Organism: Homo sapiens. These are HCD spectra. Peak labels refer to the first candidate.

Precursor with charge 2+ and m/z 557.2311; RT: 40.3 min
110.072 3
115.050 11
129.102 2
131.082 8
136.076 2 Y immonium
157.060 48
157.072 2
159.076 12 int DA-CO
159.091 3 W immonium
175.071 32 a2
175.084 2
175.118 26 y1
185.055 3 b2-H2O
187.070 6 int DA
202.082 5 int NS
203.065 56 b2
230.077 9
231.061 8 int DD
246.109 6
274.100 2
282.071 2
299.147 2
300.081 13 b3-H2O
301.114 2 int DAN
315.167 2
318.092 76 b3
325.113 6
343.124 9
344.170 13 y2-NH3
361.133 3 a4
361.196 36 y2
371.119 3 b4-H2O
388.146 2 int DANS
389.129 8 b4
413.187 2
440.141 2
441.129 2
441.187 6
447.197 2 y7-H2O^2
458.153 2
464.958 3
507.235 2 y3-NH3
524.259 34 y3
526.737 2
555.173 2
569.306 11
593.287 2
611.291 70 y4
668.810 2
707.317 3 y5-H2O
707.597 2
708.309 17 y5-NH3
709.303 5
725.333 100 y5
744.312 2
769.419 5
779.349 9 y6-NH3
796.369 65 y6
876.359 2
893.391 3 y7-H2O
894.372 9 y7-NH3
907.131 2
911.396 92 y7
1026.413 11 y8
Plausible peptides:
1) SDDANSYWR: secure, 99%
Modifications: none | Calculated monoisotopic mass: 1112.4523 Da | Precursor error: -4.2 ppm | Share of listed intensity explained: 82% | Bond coverage: 8 of 8 | Source protein: Stromal cell-derived factor 2-like protein 1 (SDF2L1, Q9HCN8) | Position in protein: 75-83 | Organism: Homo sapiens | Precursor neutral mass: 1112.448 Da | Stretches of unproven order: none